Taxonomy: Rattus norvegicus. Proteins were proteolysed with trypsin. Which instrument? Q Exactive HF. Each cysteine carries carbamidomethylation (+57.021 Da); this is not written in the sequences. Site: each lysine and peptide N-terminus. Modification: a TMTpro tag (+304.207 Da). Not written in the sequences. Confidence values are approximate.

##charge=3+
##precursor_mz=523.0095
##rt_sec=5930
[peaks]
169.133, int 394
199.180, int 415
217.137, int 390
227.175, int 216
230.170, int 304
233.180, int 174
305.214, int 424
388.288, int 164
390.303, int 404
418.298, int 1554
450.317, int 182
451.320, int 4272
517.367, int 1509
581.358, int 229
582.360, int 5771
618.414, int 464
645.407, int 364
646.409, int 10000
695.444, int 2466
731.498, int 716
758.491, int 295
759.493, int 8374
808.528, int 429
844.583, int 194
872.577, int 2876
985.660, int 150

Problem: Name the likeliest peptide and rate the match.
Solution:
#1 IVEILLMK (0.99)

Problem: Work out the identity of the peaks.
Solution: 646.409 -> b3, 759.493 -> b4, 582.360 -> y2, 451.320 -> y1, 872.577 -> b5, 695.444 -> y3, 418.298 -> b1, 517.367 -> b2, 731.498 -> a4, 618.414 -> a3, 808.528 -> y4, 305.214 -> whole tag, 199.180 -> internal-IL-CO, 390.303 -> a1, 227.175 -> internal-IL, 844.583 -> a5, 985.660 -> b6

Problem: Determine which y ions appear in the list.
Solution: y1, y2, y3 and y4.

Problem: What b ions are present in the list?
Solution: b1, b2, b3, b4, b5 and b6.